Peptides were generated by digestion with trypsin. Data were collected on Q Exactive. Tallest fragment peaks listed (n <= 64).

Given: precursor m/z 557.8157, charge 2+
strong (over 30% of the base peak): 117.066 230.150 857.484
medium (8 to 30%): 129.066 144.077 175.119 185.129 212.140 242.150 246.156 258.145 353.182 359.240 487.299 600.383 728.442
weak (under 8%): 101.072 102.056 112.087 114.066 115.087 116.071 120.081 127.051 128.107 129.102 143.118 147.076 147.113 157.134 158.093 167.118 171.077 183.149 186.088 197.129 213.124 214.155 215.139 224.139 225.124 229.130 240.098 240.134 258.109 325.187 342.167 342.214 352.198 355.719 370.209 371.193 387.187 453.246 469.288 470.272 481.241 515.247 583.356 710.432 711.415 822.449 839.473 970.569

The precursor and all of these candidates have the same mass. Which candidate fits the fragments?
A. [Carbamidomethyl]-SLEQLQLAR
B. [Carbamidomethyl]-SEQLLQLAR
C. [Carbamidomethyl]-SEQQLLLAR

Candidate A: [Carbamidomethyl]-SLEQLQLAR.

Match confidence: 0.90
Annotated peaks: [(101.072, "immonium Q"), (102.056, "immonium E"), (112.087, "immonium R-NH3"), (117.066, "a1"), (157.134, "internal-LA-CO"), (158.093, "y1-NH3"), (175.119, "y1"), (185.129, "internal-LA"), (214.155, "internal-QL-CO"), (229.130, "y2-NH3"), (230.150, "a2"), (240.098, "internal-EQ-H2O"), (240.134, "b2-H2O"), (242.150, "internal-QL"), (246.156, "y2"), (258.109, "internal-EQ"), (258.145, "b2"), (342.214, "y3-NH3"), (353.182, "internal-LEQ-H2O"), (359.240, "y3"), (370.209, "internal-QLQ"), (371.193, "internal-LEQ"), (387.187, "b3"), (469.288, "y4-H2O"), (470.272, "y4-NH3"), (487.299, "y4"), (515.247, "b4"), (583.356, "y5-NH3"), (600.383, "y5"), (711.415, "y6-NH3"), (728.442, "y6"), (839.473, "y7-H2O"), (857.484, "y7"), (970.569, "y8")]